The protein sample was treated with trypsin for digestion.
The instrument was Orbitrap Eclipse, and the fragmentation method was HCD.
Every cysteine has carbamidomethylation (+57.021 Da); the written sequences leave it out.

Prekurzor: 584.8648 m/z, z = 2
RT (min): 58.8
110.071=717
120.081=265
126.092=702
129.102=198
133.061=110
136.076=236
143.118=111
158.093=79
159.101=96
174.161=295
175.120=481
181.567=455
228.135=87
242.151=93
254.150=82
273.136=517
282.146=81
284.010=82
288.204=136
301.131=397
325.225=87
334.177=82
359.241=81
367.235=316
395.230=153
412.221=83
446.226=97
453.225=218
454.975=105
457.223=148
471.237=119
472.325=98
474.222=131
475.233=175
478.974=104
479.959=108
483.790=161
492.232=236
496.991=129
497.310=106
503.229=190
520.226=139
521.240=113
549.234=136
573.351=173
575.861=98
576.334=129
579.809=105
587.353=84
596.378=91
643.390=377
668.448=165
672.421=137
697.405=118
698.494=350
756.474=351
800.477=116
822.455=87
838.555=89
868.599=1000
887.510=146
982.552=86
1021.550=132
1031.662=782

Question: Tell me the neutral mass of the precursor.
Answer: It is 1167.715 Da, since (m/z − 1.00728) × 2 gives that value.

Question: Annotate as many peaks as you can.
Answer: 175.120 y1 +R; 359.241 y3 +LA; 472.325 y4 +I; 698.494 y6 +LL; 868.599 y7 +K[Acetyl]; 1031.662 y8 +Y; 301.131 b2 +HY; 471.237 b3 +K[Acetyl]; 697.405 b5 +LL; 158.093 y1-NH3; 453.225 b3-H2O; 273.136 a2; 575.861 prec-H2O(2+); 334.177 int YK[Acetyl]; 110.071 H immonium; 126.092 K(ac)-NH3 immonium; 136.076 Y immonium; 143.118 K(ac) immonium

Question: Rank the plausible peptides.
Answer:
1. HYK[Acetyl]LLILAR, probability 99%

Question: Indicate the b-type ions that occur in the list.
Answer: b2, b3 and b5.